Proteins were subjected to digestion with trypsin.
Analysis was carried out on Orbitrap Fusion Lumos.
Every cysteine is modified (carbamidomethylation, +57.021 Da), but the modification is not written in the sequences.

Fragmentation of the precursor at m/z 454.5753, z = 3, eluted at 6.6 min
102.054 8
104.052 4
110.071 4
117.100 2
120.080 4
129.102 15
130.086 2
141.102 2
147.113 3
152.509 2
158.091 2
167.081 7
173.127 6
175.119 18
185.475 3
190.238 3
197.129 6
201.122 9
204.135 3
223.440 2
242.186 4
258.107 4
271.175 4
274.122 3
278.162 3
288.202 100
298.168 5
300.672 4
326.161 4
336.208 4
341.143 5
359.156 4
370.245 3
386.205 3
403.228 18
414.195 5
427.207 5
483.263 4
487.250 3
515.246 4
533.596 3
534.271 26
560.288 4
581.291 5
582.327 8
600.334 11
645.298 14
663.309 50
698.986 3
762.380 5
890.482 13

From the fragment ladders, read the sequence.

The 3+ precursor ion, m/z 454.5753, has neutral mass 1360.704 Da.

Series: y; read from: C-terminus; start: water plus a proton (19.018):
y1 175.119: +156.101 = R
y2 288.202: +113.083 = L/I
y3 403.228: +115.026 = D
y4 534.271: +131.043 = M
y5 663.309: +129.038 = E
y6 762.380: +99.071 = V
Delta mass, final y ion to intact peptide (MH+): 599.33 = an unassigned stretch

b ladder from the N-terminus, baseline proton = 1.007:
b2 242.186: +241.179 = perhaps K + L/I (order unknown)
b3 370.245: +128.059 = Q
b5 600.334: +230.089 = perhaps E + T, or M + V (order unknown)

That gives <gap 241.179>Q<gap 230.089>VEMDLR; these steps do not settle the rest. Each L may be isoleucine.

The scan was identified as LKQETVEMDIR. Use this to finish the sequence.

- LK: calculated 241.179, observed 241.179
- ET: calculated 230.090, observed 230.089
The peptide's calculated mass is 1360.702 Da.

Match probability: 99%
Peak identities: 175.119 = y1, 288.202 = y2, 403.228 = y3, 534.271 = y4, 663.309 = y5, 762.380 = y6, 242.186 = b2, 370.245 = b3, 600.334 = b5, 300.672 = b5++, 158.091 = y1-NH3, 271.175 = y2-NH3, 386.205 = y3-NH3, 645.298 = y5-H2O, 582.327 = b5-H2O, 173.127 = int(TV-CO), 201.122 = int(TV), 258.107 = int(QE), 341.143 = int(QET-H2O), 359.156 = int(QET), 487.250 = int(KQET), 102.054 = imm E, 104.052 = imm M